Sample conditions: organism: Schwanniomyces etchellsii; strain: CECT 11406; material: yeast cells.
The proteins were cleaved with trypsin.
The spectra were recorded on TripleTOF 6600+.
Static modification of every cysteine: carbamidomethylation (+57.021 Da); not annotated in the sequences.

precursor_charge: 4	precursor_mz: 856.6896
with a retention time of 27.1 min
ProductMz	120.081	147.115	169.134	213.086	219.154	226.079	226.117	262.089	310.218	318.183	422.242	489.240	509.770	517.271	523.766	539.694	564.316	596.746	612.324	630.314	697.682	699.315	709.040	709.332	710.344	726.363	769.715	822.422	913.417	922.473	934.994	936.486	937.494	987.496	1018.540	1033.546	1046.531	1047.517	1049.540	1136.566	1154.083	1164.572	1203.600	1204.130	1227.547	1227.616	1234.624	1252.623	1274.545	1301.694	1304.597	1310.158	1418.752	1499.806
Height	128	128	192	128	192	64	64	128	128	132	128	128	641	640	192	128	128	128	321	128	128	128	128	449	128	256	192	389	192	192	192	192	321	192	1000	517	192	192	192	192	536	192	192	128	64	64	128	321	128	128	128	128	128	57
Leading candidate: IPSLAPHFGEPSKGPFNTETQAVPVIGYGGAER
Posterior probability: 0.90
Monoisotopic mass: 3422.7259 Da
Explained intensity: 38%
Bond coverage: 8 of 32
Measured neutral mass: 3422.729 Da
Residues the ladder does not order: I1-G9, P11-G14, P15-A22, P24-V25, G27-Y28, G29-R33
Marked peaks: 489.24 [y5]; 709.33 [y7]; 822.42 [y8]; 1018.54 [y10]; 509.77 [y10++]; 1252.62 [y24++]; 1049.54 [b10]; 1418.75 [b14]; 1154.08 [b22++]; 769.72 [b22+++]; 1203.60 [b23++]; 1301.69 [b25++]; 120.08 [imm(F)]